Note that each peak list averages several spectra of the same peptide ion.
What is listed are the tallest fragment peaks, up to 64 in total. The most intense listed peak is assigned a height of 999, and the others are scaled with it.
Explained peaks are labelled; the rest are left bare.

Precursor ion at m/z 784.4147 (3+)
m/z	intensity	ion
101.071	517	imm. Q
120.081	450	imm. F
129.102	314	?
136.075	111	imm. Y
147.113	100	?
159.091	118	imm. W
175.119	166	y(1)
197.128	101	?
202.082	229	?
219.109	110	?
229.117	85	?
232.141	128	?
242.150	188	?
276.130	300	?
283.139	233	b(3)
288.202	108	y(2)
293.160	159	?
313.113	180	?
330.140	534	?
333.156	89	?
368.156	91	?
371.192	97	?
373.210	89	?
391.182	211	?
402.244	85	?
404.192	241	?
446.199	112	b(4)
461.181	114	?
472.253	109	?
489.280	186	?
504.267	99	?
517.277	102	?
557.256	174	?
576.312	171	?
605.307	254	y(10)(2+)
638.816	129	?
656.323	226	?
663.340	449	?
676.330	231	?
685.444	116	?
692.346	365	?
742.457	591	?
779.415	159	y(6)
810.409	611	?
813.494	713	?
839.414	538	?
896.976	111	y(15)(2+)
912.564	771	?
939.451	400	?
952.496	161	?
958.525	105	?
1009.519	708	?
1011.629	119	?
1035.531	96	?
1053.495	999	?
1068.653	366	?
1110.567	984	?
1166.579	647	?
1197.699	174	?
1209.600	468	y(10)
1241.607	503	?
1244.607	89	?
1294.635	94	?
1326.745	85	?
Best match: PGQYLGVWLKPEGFPHQEIR, 0.90
Bonds covered: 7 of 19
Protein: Flavohemoprotein (hmp, P24232)
Species: Escherichia coli
Stretches of unproven order: P1-Q3, G6-K10, P11-F14, P15-E18

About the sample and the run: The material is from Escherichia coli. Which fragmentation method? HCD.